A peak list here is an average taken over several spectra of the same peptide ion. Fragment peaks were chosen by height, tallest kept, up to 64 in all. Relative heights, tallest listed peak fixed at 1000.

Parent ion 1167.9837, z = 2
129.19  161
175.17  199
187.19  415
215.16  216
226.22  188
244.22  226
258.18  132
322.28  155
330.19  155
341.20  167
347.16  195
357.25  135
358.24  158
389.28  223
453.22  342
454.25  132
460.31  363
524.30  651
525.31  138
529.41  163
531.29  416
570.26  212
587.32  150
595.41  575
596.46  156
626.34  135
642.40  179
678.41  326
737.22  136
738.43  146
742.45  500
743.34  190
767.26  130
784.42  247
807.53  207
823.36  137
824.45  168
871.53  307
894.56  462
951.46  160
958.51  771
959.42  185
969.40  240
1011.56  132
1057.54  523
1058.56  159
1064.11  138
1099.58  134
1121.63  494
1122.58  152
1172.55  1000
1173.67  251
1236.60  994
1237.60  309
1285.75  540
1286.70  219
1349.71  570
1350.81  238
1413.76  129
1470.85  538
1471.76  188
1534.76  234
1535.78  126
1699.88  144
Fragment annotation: y_1 (175.17) | y_2 (322.28) | y_3 (453.22) | y_4 (524.30) | y_5 (595.41) | y_6 (742.45) | y_7 (871.53) | y_8 (958.51) | y_9 (1121.63) | y_10 (1236.60) | y_11 (1349.71) | y_13 (1534.76) | b_2 (215.16) | b_3 (330.19) | b_10 (1099.58) | b_7-NH3 (784.42) | b_9-NH3 (969.40) | a_2 (187.19) | y_3 isotope (454.25) | y_4 isotope (525.31) | y_5 isotope (596.46) | y_6 isotope (743.34) | y_8 isotope (959.42) | y_9 isotope (1122.58) | y_10 isotope (1237.60) | y_11 isotope (1350.81) | y_13 isotope (1535.78)
Likeliest peptide: DVDQNNDGQIDYSEFAAMM[+15.9949]R (80%); or DVDQNNDGQIDYSEFAAM[+15.9949]MR (20%)
The fragments leave the site open.

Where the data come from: Organism: Zea mays. For these spectra the fragmentation method was HCD. MS2 resolution: low (0.5 m/z tolerance).